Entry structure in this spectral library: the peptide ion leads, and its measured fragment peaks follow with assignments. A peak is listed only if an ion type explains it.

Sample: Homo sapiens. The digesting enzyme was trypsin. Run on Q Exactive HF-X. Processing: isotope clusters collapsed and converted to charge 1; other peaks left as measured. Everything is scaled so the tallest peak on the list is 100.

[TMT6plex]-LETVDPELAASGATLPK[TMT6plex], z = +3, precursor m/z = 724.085
102.055	5	immonium E
183.149	6	LP-CO internal
185.128	3	LA internal
198.087	3	ASG-H2O internal
199.108	6	PE-CO internal
211.144	4	LP internal
212.103	3	AAS-H2O internal
216.098	4	ASG internal
227.103	20	PE internal
230.113	3	AAS internal
230.170	41	intact tag
231.097	3	ET internal
315.260	3	a1
340.186	6	PEL internal
342.129	5	DPE internal
343.254	7	b1
376.276	26	y1
472.297	4	b2
473.329	100	y2
573.345	6	b3
586.412	8	y3
672.414	11	b4
687.460	9	y4
758.498	3	y5
787.440	65	b5
815.518	5	y6
884.493	6	b6
902.552	5	y7
985.540	4	a7
1013.536	69	b7
1126.620	19	b8
1197.658	10	b9
Confidence: confident, 99%

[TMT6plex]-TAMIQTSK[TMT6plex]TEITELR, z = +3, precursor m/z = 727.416
101.071	6	immonium Q
158.092	9	y1-NH3
175.119	44	y1
230.170	83	intact tag
271.176	8	y2-NH3
288.203	61	y2
303.223	8	a1
331.218	17	b1
374.260	6	a2
402.255	21	b2
518.292	5	y4
533.296	39	b3
631.378	9	y5
646.379	19	b4
774.439	8	b5
861.467	6	y7
1305.757	6	y9
1319.781	7	b8
1406.806	8	y10
1521.870	7	a10
1534.863	11	y11
1549.870	31	b10
1647.947	7	y12
1662.953	9	b11
1745.988	6	b12-H2O
1763.997	7	b12
1850.026	10	y14
1893.043	12	b13
2180.240	100	precursor
Confidence: confident, 99%